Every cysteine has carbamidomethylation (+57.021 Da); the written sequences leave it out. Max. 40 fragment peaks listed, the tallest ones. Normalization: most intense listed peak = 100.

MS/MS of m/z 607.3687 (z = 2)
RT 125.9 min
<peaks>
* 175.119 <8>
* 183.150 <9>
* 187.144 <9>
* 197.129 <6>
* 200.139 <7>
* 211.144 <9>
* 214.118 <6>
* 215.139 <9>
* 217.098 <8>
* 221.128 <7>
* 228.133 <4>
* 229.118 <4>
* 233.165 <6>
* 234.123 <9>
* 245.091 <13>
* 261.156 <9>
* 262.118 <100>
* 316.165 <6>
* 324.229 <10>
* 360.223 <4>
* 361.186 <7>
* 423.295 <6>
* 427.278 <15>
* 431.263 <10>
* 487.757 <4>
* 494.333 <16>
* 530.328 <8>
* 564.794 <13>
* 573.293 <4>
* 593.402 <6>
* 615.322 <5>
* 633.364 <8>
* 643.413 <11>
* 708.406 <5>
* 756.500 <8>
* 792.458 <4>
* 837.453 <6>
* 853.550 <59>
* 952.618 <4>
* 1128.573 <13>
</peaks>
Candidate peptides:
1. FNVPIIVAVNK (prob. 0.99)
Chemical formula: C58H96N14O14 | Matched intensity: 72% | Protein: Translation initiation factor IF-2 (infB, O67825) | Taxon: Aquifex aeolicus | Termini: one end was not made by the enzyme
Fragment matches: b2 = 262.12; y8 = 853.55; int. PIIVA = 494.33; y8++ = 427.28; b2-NH3 = 245.09; y6 = 643.41; y4 = 431.26; int. PII = 324.23; int. PI = 211.14; y2 = 261.16; a2 = 234.12; int. PI-CO = 183.15; y5 = 530.33; y7 = 756.50; b3 = 361.19; int. VPII = 423.30; int. VP = 197.13; int. PIIVAV = 593.40; int. NV = 214.12; y9 = 952.62; y3 = 360.22

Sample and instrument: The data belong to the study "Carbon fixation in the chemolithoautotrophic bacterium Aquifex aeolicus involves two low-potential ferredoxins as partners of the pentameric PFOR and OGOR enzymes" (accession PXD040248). The biological source of the sample is Aquifex aeolicus. Proteolysis was carried out with trypsin. Fragmentation was carried out by HCD, with Q Exactive as the instrument.